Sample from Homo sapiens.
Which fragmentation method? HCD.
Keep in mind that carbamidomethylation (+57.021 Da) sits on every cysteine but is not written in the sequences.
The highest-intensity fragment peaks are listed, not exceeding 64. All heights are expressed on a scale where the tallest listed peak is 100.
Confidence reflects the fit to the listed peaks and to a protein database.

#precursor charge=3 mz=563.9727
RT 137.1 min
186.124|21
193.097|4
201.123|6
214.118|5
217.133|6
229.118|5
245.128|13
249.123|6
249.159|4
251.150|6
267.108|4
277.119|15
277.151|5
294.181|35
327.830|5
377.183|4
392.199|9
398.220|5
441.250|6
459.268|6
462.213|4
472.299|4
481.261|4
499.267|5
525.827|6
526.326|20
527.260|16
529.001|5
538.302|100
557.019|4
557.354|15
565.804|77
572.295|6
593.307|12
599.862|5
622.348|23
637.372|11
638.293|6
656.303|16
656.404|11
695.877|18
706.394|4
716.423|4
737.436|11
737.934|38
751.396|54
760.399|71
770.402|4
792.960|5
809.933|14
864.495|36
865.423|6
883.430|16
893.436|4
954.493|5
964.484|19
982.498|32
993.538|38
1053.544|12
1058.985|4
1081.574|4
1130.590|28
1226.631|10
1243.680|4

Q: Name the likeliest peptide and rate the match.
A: AVEFLHELNVPFFK
ID confidence: 99%

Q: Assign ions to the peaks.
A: 186.12 is internal-NV-28, 201.12 is internal-VE-28, 214.12 is internal-NV, 217.13 is internal-PF-28, 229.12 is internal-VE, 245.13 is internal-PF, 249.12 is internal-EF-28, 251.15 is internal-LH, 267.11 is internal-HE, 277.12 is internal-EF, 277.15 is y2-17, 294.18 is y2, 392.20 is internal-PFF, 398.22 is internal-FLH, 441.25 is y3, 527.26 is internal-EFLH, 538.30 is y4, 565.80 is y9^2, 622.35 is y10^2, 637.37 is y5, 695.88 is y11^2, 751.40 is y12-18^2, 760.40 is y12^2, 809.93 is y13^2, 864.50 is y7, 993.54 is y8, 1053.54 is b9, 1130.59 is y9, 1243.68 is y10

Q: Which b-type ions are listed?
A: b9.

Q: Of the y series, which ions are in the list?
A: y2, y3, y4, y5, y7, y8, y9, y10, y11, y12 and y13.

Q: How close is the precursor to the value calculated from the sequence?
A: We calculate m/z 563.9715, so the error is +2.2 ppm.

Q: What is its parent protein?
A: N-acetylneuraminate-9-phosphate synthase (NANS, Q9NR45), residues 118 to 131.